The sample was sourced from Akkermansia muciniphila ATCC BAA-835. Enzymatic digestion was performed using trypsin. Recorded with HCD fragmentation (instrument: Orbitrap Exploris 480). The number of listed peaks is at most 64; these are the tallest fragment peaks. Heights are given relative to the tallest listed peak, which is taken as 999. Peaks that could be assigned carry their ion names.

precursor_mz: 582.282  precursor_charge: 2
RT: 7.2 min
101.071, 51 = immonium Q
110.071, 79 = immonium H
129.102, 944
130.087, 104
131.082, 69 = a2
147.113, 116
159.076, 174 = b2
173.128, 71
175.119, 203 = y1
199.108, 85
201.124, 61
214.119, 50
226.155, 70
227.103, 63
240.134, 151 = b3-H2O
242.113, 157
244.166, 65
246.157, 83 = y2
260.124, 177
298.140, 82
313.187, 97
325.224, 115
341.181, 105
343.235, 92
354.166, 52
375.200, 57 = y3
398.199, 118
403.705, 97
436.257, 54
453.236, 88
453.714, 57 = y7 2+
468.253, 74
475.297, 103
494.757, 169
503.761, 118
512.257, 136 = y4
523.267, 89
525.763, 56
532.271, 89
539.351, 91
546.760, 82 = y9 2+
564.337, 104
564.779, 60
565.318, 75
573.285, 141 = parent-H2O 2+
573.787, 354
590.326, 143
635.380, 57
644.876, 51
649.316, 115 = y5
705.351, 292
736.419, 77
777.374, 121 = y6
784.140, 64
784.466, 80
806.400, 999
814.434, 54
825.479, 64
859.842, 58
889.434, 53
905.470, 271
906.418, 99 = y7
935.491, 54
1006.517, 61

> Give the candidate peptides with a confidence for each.
ASVEQHHEAR - confident

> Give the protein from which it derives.
Rubrerythrin (Amuc_2072, B2UPB0), residues 125 to 134.